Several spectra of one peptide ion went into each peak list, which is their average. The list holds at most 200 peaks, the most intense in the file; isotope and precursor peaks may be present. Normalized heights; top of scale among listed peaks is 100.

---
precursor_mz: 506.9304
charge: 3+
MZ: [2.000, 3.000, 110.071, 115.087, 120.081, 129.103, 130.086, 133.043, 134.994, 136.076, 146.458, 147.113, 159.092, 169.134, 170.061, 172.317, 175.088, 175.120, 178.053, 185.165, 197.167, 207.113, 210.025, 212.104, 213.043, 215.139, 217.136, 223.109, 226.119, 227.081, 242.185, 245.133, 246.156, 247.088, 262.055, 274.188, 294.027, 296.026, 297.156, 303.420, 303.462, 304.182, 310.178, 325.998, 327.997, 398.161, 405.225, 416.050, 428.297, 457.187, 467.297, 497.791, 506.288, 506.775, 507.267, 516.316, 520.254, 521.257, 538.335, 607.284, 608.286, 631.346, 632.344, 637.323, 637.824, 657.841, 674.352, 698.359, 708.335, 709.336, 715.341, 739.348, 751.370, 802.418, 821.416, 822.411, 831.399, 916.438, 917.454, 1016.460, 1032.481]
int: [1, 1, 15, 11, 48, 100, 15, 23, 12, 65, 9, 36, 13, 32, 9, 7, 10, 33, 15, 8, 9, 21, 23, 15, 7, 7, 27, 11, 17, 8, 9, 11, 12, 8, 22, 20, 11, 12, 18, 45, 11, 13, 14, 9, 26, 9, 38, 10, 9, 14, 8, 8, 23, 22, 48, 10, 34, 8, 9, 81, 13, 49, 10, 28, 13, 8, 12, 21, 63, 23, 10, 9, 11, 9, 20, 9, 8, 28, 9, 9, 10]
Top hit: KLPQAC(cam)LTSDMVR (confidence 99%)
Elemental formula: C63H111N19O20S2; Bond coverage: 10 of 12; Stretches of unproven order: K1-L2, P3-Q4
Ion assignments:
- y5, 607.284
- y6, 708.335
- y3, 405.225
- y4, 520.254
- y1, 175.120
- y6+i, 709.336
- imm C(cam), 133.043
- b6, 698.359
- y2, 274.188
- y7, 821.416
- internal PQA, 297.156
- internal PQAC(cam), 457.187
- y5+i, 608.286
- b2, 242.185
- b5, 538.335
- y7+i, 822.411
- y4+i, 521.257
- b4, 467.297

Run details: Derived from Escherichia coli. The method of fragmentation was HCD.